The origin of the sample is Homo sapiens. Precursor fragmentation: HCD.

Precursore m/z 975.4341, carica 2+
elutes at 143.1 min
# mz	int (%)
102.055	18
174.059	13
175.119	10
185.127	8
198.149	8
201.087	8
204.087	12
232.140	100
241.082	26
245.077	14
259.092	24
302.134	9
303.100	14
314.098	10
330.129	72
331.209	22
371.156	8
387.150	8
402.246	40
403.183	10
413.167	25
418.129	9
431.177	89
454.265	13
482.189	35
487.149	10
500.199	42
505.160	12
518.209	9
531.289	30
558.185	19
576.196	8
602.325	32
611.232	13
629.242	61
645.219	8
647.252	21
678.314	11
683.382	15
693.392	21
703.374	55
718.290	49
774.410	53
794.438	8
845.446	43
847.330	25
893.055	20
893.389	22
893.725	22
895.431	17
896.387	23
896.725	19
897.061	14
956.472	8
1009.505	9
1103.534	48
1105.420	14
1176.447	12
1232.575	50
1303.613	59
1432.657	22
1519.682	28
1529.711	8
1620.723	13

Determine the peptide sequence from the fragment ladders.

Taking the precursor at m/z 975.4341 with its charge of 2+, we get a neutral mass of 1948.854 Da.

Take water plus a proton (19.018) as the start and read the y series from the C-terminus:
y1 175.119: +156.101 = R
y2 232.140: +57.021 = G
y3 331.209: +99.069 = V
y4 402.246: +71.037 = A
y5 531.289: +129.043 = E
y6 602.325: +71.036 = A
y7 703.374: +101.049 = T
y8 774.410: +71.036 = A
y9 845.446: +71.036 = A
y11 1103.534: +258.088 = perhaps E + E
y12 1232.575: +129.041 = E
y13 1303.613: +71.038 = A
y14 1432.657: +129.044 = E
y15 1519.682: +87.025 = S
y16 1620.723: +101.041 = T
End of the y ladder to MH+: 329.14 = residues left unassigned

b-ion series, N-terminus onward, starting at 1.007 (a proton):
b2 259.092: +258.085 = perhaps E + E
b3 330.129: +71.037 = A
b4 431.177: +101.048 = T
b5 518.209: +87.032 = S
b6 647.252: +129.043 = E
b7 718.290: +71.038 = A
b8 847.330: +129.040 = E
b10 1105.420: +258.090 = perhaps E + E
b11 1176.447: +71.027 = A

Together the steps give [gap 258.085]ATSEAE[gap 258.090]AATAEAVGR, with each open stretch written as its mass.

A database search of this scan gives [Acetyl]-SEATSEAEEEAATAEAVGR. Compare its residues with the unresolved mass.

- [Acetyl]-SE: calculated 258.085, observed 258.085
- EE: calculated 258.085, observed 258.090
The peptide's calculated mass is 1948.850 Da.

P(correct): 0.99
Assignments:
* 102.06 = a1
* 175.12 = y1
* 201.09 = int EA
* 232.14 = y2
* 241.08 = b2-H2O
* 259.09 = b2
* 302.13 = a3
* 330.13 = b3
* 331.21 = y3
* 402.25 = y4
* 403.18 = a4
* 413.17 = b4-H2O
* 431.18 = b4
* 500.20 = b5-H2O
* 518.21 = b5
* 531.29 = y5
* 602.33 = y6
* 629.24 = b6-H2O
* 647.25 = b6
* 703.37 = y7
* 718.29 = b7
* 774.41 = y8
* 845.45 = y9
* 847.33 = b8
* 956.47 = y10-H2O
* 1103.53 = y11
* 1105.42 = b10
* 1176.45 = b11
* 1232.58 = y12
* 1303.61 = y13
* 1432.66 = y14
* 1519.68 = y15
* 1620.72 = y16